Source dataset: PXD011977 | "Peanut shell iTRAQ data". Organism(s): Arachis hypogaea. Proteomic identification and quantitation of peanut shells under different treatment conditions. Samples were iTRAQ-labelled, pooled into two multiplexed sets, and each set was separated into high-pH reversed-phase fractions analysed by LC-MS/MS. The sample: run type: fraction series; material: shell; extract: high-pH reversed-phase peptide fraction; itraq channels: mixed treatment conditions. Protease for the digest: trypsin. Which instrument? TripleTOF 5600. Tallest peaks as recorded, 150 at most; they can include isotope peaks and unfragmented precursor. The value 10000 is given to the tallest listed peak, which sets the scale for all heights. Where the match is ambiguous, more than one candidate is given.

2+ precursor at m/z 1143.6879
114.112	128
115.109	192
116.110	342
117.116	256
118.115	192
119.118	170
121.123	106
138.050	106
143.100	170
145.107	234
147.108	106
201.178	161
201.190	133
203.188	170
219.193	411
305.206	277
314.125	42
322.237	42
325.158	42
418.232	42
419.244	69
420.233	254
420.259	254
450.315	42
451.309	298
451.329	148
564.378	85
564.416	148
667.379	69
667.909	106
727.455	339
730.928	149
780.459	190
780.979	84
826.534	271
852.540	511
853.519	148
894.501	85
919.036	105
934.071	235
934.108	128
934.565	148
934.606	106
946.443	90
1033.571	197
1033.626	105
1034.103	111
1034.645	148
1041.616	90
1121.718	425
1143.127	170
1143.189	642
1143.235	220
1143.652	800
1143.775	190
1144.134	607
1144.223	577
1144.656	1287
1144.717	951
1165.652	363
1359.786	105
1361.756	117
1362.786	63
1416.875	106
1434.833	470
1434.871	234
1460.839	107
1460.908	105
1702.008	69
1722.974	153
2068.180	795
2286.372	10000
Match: [iTRAQ8plex]-DK[iTRAQ8plex]PSEPVVVYLK[iTRAQ8plex] (99%)
Calculated mass: 2285.3763 Da; Intensity explained: 59%; Bond coverage: 8 of 11; Protein's organism: Arachis hypogaea; Observed mass: 2285.361 Da; Order not fixed by the main ion series: P3-E5, P6-V7
Peak labels: reporter ion (114.11); reporter ion (115.11); reporter ion (116.11); reporter ion (117.12); reporter ion (118.12); reporter ion (119.12); reporter ion (121.12); intact tag (305.21); b1 (420.23); y1 (451.31); y3 (727.46); b8(2+) (730.93); b9(2+) (780.46); y4 (826.53); b2 (852.54); y11(2+) (934.07); y11(2+) 13C (934.57); y7 (1121.72); b5 (1165.65); b7 (1361.76); y10 (1434.83); b8 (1460.84); b10 (1722.97); prec (2286.37)